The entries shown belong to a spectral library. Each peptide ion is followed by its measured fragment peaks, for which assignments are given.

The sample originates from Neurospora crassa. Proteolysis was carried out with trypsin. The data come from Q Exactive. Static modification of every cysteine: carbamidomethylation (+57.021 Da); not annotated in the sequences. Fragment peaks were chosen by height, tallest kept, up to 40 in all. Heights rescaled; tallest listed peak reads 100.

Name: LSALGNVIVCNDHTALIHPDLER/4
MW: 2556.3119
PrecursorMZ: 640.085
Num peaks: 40
110.072 47 imm(H)
157.134 50 int. AL-CO
159.077 14 int. SA
172.072 49 int. GN
173.129 27 a2
175.119 32 y1
183.113 63 b2-H2O
185.129 38 int. AL
185.165 21 int. VI-CO
186.124 17
201.124 22 b2
213.160 12 int. VI
243.146 12
254.151 58 b3-H2O
271.141 44 int. GNV
272.163 18 b3
285.157 16 int. LGN
339.203 18
417.246 43 y3
498.800 17
513.351 11
532.273 11 y4
602.327 19
629.326 100 y5
651.349 13 y11 2+
652.899 18
715.413 21
766.386 56 y6
828.503 15
845.902 15 y14 2+
879.470 22 y7
895.431 25 y15 2+
899.533 13
911.403 15
992.546 17 y8
996.591 39
1024.477 12
1063.593 24 y9
1164.646 17 y10
1165.627 11
Certainty: 99%

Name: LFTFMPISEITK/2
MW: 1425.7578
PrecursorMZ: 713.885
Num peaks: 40
104.054 14 imm(M)
110.072 12
120.081 100 imm(F)
129.103 28 y1-H2O
130.087 10 y1-NH3
136.076 19
147.113 11 y1
173.129 9 int. IS-CO
175.120 25
183.150 22 int. PI-CO
184.074 16
187.144 9 int. IT-CO
201.124 8 int. IS
211.145 14 int. PI
215.140 10 int. IT
221.129 26 int. FT-CO
228.135 11
231.114 11 int. FT-H2O
233.166 61 a2
248.161 13 y2
249.124 25 int. FT
261.161 31 b2
299.176 8
330.167 8 int. ISE
344.092 16
344.198 22 b3-H2O
361.245 9 y3
362.208 10 b3
378.182 10
409.210 9
427.220 33 int. PISE
512.313 8
540.311 12
577.321 19 y5
581.272 11
655.321 9
742.353 19
787.458 51 y7
918.500 14 y8
969.481 8
Certainty: 99%

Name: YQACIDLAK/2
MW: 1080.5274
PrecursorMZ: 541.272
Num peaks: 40
110.072 31
119.050 6
120.081 14
129.103 29 y1-H2O
130.087 11 y1-NH3
133.043 7 imm(C(cam))
136.076 100 imm(Y)
147.045 8
147.113 16 y1
155.081 6
157.134 5
158.093 6
159.093 8
169.097 5
171.149 6
175.120 32
181.098 30
185.129 7
201.124 7 y2-NH3
218.151 8 y2
221.129 5
226.119 9
232.076 11
235.119 7
254.150 11
261.156 7
272.172 21
275.103 6 b2-NH3
292.130 11 b2
331.234 10 y3
343.108 7
389.150 10 int. CID
446.263 9 y4
460.186 8 int. ACID
471.296 5
524.323 7
559.352 6 y5
635.328 10
719.379 5 y6
790.416 14 y7
Certainty: 99%